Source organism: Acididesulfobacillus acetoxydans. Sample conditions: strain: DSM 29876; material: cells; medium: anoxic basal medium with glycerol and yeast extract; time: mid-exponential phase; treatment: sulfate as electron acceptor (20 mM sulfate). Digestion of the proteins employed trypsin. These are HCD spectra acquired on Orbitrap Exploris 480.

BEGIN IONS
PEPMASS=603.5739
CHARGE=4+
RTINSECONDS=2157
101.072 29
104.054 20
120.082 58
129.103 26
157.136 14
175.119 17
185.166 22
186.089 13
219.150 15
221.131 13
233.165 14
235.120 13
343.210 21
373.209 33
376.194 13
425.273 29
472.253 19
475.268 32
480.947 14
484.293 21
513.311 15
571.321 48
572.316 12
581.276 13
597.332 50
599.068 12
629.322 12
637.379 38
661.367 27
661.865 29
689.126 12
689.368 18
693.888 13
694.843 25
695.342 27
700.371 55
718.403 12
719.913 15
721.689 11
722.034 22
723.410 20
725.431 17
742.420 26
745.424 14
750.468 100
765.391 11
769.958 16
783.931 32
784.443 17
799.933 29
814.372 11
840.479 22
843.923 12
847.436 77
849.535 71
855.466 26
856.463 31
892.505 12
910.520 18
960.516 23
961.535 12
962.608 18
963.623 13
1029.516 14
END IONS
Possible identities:
1) VRDLLQANIMDIVNKAEDPEK, probability 90%
Mods: none | Formula: C103H175N29O35S | Explained intensity: 19% | Backbone bonds with an ion: 7 of 20 | Species: Acididesulfobacillus acetoxydans | Precursor neutral mass: 2410.266 Da | Order not fixed by the main ion series: V1-L4, L5-Q6, A7-N8, D11-I12, V13-D18, P19-K21
What each peak is: 101.07 = immonium Q, 104.05 = immonium M, 129.10 = y(1)-H2O, 343.21 = a(3), 373.21 = y(3), 484.29 = b(4), 599.07 = precursor-H2O^4+, 629.32 = y(11)^2+, 694.84 = y(12)^2+, 695.34 = y(12)^2+ isotope, 725.43 = b(6), 843.92 = y(15)^2+, 892.51 = b(8)-H2O, 910.52 = b(8), 1029.52 = y(9)
Probable second peptide in the scan: RQLAPAIVLFEVEAPR (3+), giving 175.12 = y(1), 472.25 = y(4), 571.32 = y(5), 637.38 = b(6), 750.47 = b(7), 847.44 = y(7), 849.54 = b(8), 960.52 = y(8)